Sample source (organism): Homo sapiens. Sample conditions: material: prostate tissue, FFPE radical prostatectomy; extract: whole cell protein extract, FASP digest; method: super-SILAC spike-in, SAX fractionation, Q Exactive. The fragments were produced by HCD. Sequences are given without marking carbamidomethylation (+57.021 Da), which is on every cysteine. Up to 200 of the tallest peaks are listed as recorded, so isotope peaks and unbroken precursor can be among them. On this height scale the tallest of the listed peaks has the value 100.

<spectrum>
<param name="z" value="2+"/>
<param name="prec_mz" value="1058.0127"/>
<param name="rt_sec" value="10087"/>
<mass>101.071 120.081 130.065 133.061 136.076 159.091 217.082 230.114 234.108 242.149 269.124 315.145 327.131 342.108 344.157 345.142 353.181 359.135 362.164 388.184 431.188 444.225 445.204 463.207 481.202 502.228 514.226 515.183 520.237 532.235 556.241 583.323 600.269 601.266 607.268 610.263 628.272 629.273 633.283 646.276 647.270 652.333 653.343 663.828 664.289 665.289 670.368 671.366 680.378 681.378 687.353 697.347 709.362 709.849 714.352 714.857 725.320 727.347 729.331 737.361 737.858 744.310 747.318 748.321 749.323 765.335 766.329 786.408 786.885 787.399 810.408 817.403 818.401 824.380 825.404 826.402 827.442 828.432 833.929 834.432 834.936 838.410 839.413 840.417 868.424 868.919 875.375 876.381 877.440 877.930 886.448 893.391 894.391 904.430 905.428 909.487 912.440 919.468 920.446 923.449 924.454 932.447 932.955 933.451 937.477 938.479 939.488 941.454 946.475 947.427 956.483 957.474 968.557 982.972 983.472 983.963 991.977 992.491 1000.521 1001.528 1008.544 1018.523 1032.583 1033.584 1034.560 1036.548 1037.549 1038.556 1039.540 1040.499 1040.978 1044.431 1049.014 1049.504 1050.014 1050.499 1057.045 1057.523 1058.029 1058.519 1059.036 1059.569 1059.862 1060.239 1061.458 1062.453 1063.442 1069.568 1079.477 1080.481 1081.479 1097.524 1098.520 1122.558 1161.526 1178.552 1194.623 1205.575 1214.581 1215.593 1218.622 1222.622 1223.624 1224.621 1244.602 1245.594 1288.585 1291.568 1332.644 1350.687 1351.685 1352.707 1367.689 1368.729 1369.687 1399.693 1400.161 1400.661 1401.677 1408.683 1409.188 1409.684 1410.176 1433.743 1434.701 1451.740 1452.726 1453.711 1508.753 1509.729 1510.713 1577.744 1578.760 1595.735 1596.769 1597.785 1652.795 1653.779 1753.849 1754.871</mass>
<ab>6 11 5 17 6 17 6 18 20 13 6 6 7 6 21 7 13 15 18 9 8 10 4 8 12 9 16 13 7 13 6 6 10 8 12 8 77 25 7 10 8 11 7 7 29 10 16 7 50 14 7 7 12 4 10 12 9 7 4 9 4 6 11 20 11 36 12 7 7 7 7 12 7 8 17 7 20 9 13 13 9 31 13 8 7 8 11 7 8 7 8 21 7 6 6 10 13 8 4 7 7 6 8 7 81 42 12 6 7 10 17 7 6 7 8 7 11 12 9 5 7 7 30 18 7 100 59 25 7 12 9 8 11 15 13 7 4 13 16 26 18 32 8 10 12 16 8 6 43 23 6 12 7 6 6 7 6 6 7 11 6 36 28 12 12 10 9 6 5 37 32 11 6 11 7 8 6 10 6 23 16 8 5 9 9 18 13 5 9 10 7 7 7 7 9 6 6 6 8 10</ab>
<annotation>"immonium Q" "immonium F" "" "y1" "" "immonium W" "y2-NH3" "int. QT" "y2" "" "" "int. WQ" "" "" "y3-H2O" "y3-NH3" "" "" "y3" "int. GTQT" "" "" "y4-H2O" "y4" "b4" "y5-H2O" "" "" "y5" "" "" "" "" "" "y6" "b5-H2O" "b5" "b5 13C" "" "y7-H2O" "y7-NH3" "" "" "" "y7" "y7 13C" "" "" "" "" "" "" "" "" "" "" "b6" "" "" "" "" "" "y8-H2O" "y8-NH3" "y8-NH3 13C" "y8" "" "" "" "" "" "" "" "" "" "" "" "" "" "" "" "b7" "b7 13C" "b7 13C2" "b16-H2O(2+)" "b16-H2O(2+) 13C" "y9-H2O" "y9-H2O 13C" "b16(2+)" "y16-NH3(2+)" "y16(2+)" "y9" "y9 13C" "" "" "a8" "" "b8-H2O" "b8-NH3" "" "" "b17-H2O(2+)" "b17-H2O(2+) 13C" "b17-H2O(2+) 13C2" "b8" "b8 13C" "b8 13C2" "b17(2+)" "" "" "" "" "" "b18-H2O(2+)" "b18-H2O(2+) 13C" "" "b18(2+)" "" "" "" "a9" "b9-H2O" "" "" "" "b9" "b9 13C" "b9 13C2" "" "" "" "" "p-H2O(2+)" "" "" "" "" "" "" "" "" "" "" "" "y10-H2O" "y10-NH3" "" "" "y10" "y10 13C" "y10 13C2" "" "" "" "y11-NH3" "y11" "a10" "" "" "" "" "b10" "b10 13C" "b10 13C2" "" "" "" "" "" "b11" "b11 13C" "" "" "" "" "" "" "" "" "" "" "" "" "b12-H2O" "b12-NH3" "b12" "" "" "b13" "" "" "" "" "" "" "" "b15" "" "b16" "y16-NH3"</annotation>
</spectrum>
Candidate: LN[Deamidated]DHFPLVVWQTGSGTQTN [0.99]
PTMs: deamidation on N2
Protein match: Fumarate hydratase, mitochondrial (FH, P07954)
Position in protein: 132-150
Protein's organism: Homo sapiens
Measured neutral mass: 2114.011 Da
Stretches of unproven order: L1-D3